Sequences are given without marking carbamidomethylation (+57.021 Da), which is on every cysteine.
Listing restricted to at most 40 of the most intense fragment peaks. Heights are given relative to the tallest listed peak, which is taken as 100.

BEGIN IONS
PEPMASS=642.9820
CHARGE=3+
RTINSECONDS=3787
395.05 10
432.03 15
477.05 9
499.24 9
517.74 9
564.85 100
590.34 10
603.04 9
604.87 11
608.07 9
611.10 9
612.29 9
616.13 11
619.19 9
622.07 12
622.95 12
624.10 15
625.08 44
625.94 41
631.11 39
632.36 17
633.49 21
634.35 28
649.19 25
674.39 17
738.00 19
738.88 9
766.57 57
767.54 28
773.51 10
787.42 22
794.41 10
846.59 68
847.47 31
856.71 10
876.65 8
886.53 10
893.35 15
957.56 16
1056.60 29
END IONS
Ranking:
  NPAVIADLVGDNVGDCAAR	90%
Modifications: only the fixed ones; Matched intensity: 17%; Backbone bonds with an ion: 7 of 18; Neutral mass: 1925.924 Da; Order taken from the database: N1-V4, I5-D7, G10-N12, G14-D15, C16-R19
Annotation: 477.05 [y4] | 517.74 [y10 2+] | 590.34 [b12 2+] | 624.10 [y12 2+] | 631.11 [b13-H2O 2+] | 649.19 [y6] | 773.51 [y15 2+] | 794.41 [b8] | 893.35 [b9]

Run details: The digestion used trypsin. Spectra were acquired by CID fragmentation. Low-resolution MS/MS; allow 0.5 m/z on fragment masses.